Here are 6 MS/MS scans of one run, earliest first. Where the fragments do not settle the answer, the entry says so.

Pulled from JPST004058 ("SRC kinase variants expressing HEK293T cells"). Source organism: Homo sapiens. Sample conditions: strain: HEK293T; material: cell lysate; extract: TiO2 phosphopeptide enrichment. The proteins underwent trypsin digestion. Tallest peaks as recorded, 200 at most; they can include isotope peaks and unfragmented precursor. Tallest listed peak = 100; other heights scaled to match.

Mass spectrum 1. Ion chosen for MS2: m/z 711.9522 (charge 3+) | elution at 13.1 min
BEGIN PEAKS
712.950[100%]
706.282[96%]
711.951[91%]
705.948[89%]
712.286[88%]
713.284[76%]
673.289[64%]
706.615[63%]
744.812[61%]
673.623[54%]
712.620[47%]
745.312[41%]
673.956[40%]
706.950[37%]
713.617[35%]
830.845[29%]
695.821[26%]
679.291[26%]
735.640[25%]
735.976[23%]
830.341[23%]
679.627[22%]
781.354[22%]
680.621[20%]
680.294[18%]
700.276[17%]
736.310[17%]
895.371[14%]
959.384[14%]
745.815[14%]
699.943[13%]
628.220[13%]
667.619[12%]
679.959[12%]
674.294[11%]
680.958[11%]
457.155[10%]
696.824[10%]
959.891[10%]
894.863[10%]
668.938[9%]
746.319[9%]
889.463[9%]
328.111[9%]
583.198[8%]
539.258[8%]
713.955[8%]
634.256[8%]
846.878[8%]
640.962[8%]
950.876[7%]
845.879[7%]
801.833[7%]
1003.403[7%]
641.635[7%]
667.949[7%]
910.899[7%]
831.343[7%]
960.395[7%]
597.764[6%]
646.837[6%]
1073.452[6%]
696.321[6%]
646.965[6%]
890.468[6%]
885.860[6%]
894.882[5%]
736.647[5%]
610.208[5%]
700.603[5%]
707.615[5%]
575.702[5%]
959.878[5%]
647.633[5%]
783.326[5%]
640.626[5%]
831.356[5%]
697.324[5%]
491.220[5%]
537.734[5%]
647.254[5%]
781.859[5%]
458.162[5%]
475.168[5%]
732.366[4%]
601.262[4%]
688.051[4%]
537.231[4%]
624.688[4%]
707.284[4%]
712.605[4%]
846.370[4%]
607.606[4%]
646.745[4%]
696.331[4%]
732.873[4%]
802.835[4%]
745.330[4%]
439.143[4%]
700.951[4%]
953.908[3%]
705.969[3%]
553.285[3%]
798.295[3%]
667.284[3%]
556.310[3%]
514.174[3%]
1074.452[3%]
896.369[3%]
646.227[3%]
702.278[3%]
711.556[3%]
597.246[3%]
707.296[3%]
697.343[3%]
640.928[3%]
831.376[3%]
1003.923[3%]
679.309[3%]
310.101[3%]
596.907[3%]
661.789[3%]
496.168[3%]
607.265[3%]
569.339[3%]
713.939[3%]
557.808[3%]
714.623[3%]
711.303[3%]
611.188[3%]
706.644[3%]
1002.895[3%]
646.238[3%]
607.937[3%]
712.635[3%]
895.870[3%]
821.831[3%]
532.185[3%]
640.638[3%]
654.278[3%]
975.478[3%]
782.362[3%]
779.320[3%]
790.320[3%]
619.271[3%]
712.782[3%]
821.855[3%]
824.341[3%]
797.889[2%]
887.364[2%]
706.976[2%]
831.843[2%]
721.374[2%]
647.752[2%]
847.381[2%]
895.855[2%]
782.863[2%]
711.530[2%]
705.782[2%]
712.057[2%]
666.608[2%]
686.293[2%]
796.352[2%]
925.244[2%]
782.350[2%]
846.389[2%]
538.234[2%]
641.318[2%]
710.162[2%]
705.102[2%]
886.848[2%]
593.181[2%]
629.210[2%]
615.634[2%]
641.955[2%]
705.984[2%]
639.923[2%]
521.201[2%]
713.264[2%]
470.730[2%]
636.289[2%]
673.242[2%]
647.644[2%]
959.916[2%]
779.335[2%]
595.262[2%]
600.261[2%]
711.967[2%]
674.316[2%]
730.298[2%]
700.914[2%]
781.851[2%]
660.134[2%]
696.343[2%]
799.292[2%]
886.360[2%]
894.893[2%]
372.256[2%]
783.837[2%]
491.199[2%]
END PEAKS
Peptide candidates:
1) ESEEGNPVRGS[Phospho]EEDS[Phospho]PKK [confident]
Calculated monoisotopic mass: 2132.8301 Da; From protein: 17S U2 SnRNP complex component HTATSF1 (HTATSF1, O43719); Position in protein: 484-501; Neutral mass: 2132.835 Da
Peak identities: y3 372.256, y4 539.258, y5 654.278, y6 783.326, y10++ 646.745, y12++ 744.812, y13++ 801.833, y14++ 830.341, y15++ 894.863, y15+++ 596.907, y16++ 959.384, y16+++ 639.923, y17++ 1002.895, y17+++ 668.938, b4 475.168, b5 532.185, b6 646.227, b14++ 798.295, y5-H3PO4 556.310, y8-H3PO4++ 491.199, y10-H3PO4++ 597.764, y12-H3PO4++ 695.821, y14-H3PO4++ 781.354, y14-NH3++ 821.831, y15-H3PO4++ 845.879, y15-H2O++ 885.860, y16-NH3++ 950.876, y17-H3PO4++ 953.908, b3-H2O 328.111, b4-H2O 457.155, b5-H2O 514.174, b6-H2O 628.220, b6-NH3 629.210, b8-H2O 824.341, b9-NH3++ 491.220, prec-H3PO4+++ 679.291, prec-H2O+++ 705.948, prec+++ 711.951, b4-H2O isotope 458.162, y15+++ isotope 597.246, prec-H3PO4+++ isotope 679.627, prec-H3PO4+++ 2nd isotope 679.959, prec-H3PO4+++ 3rd isotope 680.294, y12-H3PO4++ isotope 696.321, prec-H2O+++ isotope 706.282, prec-H2O+++ 2nd isotope 706.615, prec-H2O+++ 3rd isotope 706.950, prec+++ isotope 712.286, prec+++ 2nd isotope 712.620, prec+++ 3rd isotope 712.950, y12++ isotope 745.312, y12++ 2nd isotope 745.815, y12++ 3rd isotope 746.319, y14-H3PO4++ isotope 781.851, y14-H3PO4++ isotope 781.859, y14-H3PO4++ 2nd isotope 782.350, y14-H3PO4++ 2nd isotope 782.362, y14-H3PO4++ 3rd isotope 782.863, y14++ isotope 830.845, y14++ 2nd isotope 831.343, y14++ 3rd isotope 831.843, y15-H2O++ isotope 886.360, y15++ isotope 895.371, y15++ 2nd isotope 895.870, y15++ 3rd isotope 896.369, y16++ isotope 959.878, y16++ isotope 959.891, y16++ 2nd isotope 960.395

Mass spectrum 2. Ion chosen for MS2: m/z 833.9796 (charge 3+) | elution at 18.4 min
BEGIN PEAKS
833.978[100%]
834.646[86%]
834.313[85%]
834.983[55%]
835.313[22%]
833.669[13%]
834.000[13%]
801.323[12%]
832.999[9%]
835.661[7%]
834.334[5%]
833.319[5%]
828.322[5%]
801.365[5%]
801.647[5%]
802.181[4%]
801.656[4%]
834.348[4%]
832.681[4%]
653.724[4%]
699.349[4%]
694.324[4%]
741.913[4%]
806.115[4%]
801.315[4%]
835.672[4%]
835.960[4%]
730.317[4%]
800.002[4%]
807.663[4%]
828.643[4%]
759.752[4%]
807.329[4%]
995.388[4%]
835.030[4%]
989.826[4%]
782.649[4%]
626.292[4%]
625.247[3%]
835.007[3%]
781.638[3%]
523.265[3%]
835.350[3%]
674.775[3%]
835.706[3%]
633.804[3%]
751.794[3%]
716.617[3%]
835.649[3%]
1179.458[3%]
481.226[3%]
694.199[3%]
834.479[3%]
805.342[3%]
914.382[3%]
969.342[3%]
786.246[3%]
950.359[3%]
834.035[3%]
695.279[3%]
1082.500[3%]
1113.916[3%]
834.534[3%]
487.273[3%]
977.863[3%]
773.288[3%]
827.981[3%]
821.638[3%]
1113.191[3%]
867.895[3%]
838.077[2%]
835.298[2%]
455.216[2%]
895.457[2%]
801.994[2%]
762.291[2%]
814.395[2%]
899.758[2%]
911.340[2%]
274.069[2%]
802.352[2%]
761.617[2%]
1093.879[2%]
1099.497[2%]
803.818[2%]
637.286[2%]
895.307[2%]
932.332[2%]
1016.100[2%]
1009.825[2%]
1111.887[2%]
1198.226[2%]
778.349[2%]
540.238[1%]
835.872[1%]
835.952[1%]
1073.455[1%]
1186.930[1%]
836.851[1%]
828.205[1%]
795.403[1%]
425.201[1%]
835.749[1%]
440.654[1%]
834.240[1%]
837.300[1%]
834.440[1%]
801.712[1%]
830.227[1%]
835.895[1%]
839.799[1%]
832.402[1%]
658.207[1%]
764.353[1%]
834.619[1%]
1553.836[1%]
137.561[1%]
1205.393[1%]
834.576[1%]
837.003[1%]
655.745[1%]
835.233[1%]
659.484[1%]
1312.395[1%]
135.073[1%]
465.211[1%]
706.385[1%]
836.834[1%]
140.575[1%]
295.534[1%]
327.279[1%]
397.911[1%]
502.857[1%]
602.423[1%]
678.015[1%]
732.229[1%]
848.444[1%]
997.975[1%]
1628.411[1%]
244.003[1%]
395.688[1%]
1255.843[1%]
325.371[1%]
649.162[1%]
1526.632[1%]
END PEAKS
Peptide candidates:
1) DYTY[Phospho]RDY[Phospho]GHSSSRDDYPSR [doubtful]
2) DY[Phospho]TYRDY[Phospho]GHSSSRDDYPSR [doubtful]
The peaks do not settle the modification site.
Neutral mass: 2498.917 Da
Peak identities (top candidate): y5 637.286, y9 1082.500, y13++ 803.818, b14++ 932.332, b15++ 989.826, prec-H3PO4+++ 801.323, prec-H2O+++ 827.981, prec+++ 833.978, prec-H3PO4+++ isotope 801.656, prec-H3PO4+++ 2nd isotope 801.994, prec-H2O+++ isotope 828.322

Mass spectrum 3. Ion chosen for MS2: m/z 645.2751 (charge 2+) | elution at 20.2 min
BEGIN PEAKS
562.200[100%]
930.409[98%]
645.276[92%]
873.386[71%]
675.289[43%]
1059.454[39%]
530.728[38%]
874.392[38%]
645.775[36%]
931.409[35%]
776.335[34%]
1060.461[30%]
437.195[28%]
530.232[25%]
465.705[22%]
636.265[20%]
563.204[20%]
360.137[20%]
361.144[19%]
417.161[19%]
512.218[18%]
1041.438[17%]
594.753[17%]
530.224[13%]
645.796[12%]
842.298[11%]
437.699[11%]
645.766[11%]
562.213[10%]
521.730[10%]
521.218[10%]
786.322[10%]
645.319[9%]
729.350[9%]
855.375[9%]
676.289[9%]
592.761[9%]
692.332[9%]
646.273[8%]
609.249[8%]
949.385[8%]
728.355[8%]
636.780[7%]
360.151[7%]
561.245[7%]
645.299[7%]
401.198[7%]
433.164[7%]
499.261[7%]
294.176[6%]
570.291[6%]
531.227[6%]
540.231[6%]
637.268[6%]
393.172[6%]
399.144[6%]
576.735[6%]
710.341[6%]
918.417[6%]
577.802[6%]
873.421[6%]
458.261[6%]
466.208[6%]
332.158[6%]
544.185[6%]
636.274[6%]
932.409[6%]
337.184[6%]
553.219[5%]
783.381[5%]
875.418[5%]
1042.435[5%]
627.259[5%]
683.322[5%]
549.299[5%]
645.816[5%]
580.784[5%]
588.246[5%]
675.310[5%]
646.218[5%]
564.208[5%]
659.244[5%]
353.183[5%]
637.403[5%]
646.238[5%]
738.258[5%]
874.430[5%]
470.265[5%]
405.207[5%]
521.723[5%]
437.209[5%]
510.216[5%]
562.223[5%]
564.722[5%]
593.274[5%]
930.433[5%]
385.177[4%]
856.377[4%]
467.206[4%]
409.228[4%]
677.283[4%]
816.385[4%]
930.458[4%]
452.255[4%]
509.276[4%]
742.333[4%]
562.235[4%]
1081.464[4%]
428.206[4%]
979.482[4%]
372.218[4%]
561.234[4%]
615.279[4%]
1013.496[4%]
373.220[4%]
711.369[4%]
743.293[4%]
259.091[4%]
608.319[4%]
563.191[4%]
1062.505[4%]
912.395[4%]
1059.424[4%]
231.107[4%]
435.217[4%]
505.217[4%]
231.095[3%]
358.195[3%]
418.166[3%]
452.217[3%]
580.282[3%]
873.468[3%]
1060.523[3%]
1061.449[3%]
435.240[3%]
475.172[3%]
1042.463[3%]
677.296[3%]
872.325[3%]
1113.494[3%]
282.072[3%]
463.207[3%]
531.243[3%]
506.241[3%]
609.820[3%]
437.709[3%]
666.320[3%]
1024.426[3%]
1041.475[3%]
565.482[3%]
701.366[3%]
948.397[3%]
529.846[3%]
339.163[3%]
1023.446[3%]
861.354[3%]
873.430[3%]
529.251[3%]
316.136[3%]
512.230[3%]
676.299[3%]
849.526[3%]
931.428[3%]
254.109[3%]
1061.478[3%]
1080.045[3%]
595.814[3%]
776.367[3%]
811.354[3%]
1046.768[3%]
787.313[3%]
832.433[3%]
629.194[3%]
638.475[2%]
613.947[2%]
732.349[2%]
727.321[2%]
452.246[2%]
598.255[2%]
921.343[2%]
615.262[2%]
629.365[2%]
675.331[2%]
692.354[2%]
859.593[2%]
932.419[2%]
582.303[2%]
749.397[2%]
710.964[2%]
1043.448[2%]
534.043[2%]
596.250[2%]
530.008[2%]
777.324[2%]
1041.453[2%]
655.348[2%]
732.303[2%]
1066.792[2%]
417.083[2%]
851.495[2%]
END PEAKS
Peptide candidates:
1) TEEGPTLSY[Phospho]GR [confident]
Calculated monoisotopic mass: 1288.5337 Da; From protein: Matrin-3 (MATR3, P43243); Position in protein: 150-160; Neutral mass: 1288.536 Da
Peak identities: y3 475.172, y4 562.200, y5 675.289, y6 776.335, y7 873.386, y7++ 437.195, y8 930.409, y8++ 465.705, y9 1059.454, y9++ 530.232, y10++ 594.753, b2 231.095, b3 360.137, b4 417.161, b6 615.262, b7 728.355, y4-H2O 544.185, y7-H2O 855.375, y8-H2O 912.395, y9-H2O 1041.438, y9-H2O++ 521.218, b4-H2O 399.144, b7-H2O 710.341, prec-H2O++ 636.265, prec++ 645.276, internal EE 259.091, b4 isotope 418.166, y7++ isotope 437.699, y8++ isotope 466.208, y9-H2O++ isotope 521.723, y5 isotope 676.289, y5 2nd isotope 677.296, y7-H2O isotope 856.377, y8 isotope 931.409, y8 2nd isotope 932.409, y8 2nd isotope 932.419, y9-H2O isotope 1042.435, y9 isotope 1060.461

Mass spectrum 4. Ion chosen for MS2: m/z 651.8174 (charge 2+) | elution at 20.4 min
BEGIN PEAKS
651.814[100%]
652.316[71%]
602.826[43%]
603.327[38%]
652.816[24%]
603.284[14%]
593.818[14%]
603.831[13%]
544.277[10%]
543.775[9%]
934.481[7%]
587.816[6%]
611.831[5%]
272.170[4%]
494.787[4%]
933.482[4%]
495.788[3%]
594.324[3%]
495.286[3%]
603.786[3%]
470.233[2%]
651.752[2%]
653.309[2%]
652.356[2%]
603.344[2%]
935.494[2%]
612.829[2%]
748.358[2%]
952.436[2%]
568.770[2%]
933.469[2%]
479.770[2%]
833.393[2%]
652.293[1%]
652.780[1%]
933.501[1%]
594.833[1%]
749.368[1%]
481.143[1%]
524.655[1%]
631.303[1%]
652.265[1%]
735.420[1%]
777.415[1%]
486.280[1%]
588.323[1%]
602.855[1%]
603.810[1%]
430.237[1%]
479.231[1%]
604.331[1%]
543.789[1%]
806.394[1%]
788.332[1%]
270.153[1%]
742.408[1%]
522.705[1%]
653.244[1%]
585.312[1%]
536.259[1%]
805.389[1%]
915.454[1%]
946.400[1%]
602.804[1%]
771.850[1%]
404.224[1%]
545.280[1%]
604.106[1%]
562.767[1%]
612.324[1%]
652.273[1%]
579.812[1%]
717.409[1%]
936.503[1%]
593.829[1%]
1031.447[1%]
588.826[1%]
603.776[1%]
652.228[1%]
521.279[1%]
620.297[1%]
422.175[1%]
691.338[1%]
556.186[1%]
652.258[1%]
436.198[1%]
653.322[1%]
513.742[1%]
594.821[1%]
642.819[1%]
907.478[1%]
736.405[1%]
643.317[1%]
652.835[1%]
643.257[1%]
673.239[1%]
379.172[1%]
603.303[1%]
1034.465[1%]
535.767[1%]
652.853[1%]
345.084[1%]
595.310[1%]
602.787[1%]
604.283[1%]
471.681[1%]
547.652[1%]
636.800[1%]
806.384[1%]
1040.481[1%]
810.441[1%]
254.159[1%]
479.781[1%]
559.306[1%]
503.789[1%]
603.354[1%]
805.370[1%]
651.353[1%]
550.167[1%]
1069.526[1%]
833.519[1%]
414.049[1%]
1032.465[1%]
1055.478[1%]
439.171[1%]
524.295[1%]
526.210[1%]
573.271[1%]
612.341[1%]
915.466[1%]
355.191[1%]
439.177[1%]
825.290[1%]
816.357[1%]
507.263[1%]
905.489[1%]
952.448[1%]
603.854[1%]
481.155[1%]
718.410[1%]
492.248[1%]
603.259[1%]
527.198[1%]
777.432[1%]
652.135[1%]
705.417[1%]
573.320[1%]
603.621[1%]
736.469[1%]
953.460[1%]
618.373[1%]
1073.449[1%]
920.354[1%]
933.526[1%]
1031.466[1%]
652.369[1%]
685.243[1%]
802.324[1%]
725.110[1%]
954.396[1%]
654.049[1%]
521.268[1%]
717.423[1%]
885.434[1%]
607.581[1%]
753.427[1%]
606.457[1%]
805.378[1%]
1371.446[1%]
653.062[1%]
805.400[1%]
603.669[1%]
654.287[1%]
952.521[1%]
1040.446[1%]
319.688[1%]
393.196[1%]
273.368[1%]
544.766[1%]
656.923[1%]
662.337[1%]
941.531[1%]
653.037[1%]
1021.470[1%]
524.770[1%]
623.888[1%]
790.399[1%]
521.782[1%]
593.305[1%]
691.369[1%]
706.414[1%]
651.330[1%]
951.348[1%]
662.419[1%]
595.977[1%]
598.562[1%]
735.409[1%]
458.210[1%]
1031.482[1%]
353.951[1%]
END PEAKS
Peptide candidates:
1) SEPRPPISS[Phospho]PR [fairly confident]
2) SEPRPPIS[Phospho]SPR [doubtful]
The peaks do not settle the modification site.
Calculated monoisotopic mass: 1301.6129 Da; From protein: Rab11 family-interacting protein 1 (RAB11FIP1, Q6WKZ4); Position in protein: 521-531; Neutral mass: 1301.620 Da
Peak identities (top candidate): y2 272.170, y3 439.171, y4 526.210, y7 833.393, y9++ 543.775, b4 470.233, b7 777.415, b9 1031.447, y2-H2O 254.159, y6-H3PO4++ 319.688, y7-H3PO4 735.420, y7-NH3 816.357, y9-NH3 1069.526, y9-H3PO4++ 494.787, y10-H3PO4++ 559.306, b9-H3PO4 933.482, prec-H3PO4++ 602.826, prec-H2O++ 642.819, prec++ 651.814, y9-H3PO4++ isotope 495.286, y9++ isotope 544.277, prec-H2O++ isotope 643.317

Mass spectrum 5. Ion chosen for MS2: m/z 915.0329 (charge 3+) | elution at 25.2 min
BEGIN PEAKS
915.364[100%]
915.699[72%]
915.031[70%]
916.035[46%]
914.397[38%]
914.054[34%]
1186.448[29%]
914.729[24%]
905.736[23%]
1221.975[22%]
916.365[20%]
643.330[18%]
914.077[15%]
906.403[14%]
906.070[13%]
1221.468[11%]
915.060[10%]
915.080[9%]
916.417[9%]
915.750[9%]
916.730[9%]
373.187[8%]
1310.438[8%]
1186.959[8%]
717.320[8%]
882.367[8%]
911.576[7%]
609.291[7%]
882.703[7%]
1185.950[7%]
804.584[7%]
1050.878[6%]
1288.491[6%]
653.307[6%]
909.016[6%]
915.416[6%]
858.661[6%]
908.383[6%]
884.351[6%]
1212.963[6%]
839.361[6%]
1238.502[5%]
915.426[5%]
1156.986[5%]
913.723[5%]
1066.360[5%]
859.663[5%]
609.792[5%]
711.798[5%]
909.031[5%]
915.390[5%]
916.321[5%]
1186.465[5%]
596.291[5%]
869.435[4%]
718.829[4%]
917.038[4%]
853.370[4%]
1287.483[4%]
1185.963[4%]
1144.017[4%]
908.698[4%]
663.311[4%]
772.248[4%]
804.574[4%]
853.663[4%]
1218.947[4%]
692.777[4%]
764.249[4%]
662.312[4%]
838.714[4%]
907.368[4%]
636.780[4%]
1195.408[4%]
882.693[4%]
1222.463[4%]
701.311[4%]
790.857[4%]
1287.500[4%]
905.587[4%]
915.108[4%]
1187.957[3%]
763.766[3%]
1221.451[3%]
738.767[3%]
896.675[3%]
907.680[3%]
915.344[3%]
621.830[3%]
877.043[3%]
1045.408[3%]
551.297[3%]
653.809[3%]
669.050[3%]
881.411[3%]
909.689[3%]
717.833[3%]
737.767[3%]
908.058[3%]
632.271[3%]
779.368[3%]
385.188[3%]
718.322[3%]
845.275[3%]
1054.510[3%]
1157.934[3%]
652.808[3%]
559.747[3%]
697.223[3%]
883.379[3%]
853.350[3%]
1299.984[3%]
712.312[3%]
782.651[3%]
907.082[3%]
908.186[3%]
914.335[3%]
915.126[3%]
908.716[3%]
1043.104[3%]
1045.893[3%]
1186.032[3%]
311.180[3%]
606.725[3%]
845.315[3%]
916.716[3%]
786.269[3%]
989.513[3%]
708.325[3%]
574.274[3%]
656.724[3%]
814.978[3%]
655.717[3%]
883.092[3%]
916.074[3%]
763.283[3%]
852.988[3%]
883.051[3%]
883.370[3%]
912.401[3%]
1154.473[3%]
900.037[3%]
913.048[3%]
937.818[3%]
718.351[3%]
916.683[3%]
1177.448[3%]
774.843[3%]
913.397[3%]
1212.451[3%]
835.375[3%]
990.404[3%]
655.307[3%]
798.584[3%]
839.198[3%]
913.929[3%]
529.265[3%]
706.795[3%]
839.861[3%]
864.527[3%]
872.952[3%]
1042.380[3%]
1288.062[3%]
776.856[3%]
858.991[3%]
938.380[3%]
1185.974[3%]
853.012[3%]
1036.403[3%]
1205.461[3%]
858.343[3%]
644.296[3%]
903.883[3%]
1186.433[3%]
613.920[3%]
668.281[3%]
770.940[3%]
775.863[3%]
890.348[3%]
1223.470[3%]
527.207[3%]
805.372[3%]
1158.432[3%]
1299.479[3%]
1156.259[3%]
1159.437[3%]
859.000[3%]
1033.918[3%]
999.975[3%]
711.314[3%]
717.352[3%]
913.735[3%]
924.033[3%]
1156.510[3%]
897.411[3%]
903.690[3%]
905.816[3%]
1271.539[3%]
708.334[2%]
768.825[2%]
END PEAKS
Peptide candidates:
1) GLMAGGRPEGQYSEDEDTDTDEY[Phospho]K [fairly confident]
Calculated monoisotopic mass: 2742.0640 Da; From protein: Chaperone Ric-8A (RIC8A, Q9NPQ8); Position in protein: 424-447; Neutral mass: 2742.077 Da
Peak identities: y8 1066.360, y9 1195.408, y10 1310.438, y10++ 655.717, y12++ 763.766, y13++ 845.275, y15++ 937.818, y17++ 1050.878, y20++ 1185.950, y21++ 1221.468, b4 373.187, b7 643.330, b9 869.435, b11 1054.510, b12++ 609.291, b13++ 652.808, b14++ 717.320, b15++ 774.843, b16++ 839.361, y17-NH3++ 1042.380, y20-NH3++ 1177.448, y21-H2O++ 1212.451, y21-NH3++ 1212.963, b13-NH3++ 644.296, b14-H2O++ 708.325, b18-H2O++ 938.380, prec-H3PO4+++ 882.367, prec-H2O+++ 909.016, prec+++ 915.031, internal GRP 311.180, b12++ isotope 609.792, b16++ isotope 839.861, prec-H3PO4+++ isotope 882.703, y21++ isotope 1221.975

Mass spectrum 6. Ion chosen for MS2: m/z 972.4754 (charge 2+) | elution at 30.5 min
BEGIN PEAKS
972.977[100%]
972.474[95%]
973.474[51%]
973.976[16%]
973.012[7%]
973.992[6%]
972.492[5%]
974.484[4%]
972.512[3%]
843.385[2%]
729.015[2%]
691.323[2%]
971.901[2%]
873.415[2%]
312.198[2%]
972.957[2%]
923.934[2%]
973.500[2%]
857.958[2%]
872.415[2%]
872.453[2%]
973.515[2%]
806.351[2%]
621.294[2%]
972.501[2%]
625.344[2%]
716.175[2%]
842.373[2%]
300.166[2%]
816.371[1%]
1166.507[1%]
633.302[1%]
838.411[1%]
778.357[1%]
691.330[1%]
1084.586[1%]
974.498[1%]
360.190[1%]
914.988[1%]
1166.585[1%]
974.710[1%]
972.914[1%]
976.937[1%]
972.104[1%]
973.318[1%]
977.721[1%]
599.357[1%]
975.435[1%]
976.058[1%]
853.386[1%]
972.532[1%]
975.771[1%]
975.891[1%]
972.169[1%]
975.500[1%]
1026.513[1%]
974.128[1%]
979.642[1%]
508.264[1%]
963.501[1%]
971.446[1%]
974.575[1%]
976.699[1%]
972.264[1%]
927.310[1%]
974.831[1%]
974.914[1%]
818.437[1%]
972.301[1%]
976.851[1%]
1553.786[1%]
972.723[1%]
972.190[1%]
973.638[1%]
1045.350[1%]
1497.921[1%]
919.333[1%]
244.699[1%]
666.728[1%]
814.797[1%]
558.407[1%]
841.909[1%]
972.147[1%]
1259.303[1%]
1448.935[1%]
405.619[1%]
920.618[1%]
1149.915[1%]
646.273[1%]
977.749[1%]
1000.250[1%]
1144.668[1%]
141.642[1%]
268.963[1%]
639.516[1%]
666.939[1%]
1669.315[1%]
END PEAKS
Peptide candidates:
1) SLIGVEY[Phospho]KPVSATGAEDK [fairly confident]
Calculated monoisotopic mass: 1942.9289 Da; From protein: Bifunctional glutamate/proline--tRNA ligase (EPRS1, P07814); Position in protein: 944-961; Neutral mass: 1942.936 Da
Peak identities: y7 691.323, y8 778.357, y16++ 872.415, b7 842.373, b10 1166.585, b15 1553.786, b16++ 841.909, prec++ 972.474